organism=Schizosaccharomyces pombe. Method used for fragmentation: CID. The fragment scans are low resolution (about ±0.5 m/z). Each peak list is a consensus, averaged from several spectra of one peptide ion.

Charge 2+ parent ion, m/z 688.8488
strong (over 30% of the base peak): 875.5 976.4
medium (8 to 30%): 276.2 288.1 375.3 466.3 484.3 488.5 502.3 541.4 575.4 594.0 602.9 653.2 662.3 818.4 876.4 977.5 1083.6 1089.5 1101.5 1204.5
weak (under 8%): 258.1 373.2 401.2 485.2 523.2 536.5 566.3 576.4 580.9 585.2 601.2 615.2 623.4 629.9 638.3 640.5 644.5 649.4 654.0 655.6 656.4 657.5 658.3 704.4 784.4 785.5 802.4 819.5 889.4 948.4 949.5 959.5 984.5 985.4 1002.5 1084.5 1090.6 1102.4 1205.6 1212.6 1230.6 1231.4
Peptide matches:
- TADLTGNESLVEK (high, 99%)
PTMs: none
Cleavages seen: 12 of 12
Species: Schizosaccharomyces pombe
Peak assignments:
276.2 → y2
375.3 → y3
575.4 → y5
704.4 → y6
818.4 → y7
875.5 → y8
976.4 → y9
1089.5 → y10
1204.5 → y11
602.9 → y11^2
638.3 → y12^2
288.1 → b3
401.2 → b4
502.3 → b5
802.4 → b8
889.4 → b9
1002.5 → b10
1101.5 → b11
1230.6 → b12
258.1 → y2-H2O
959.5 → y9-NH3
594.0 → y11-H2O^2
484.3 → b5-H2O
541.4 → b6-H2O
784.4 → b8-H2O
984.5 → b10-H2O
1083.6 → b11-H2O
1212.6 → b12-H2O
373.2 → a4
488.5 → y4 or y9^2
576.4 → y5 isotope
819.5 → y7 isotope
876.4 → y8 isotope
977.5 → y9 isotope
1090.6 → y10 isotope
1102.4 → b11 isotope
1205.6 → y11 isotope
1231.4 → b12 isotope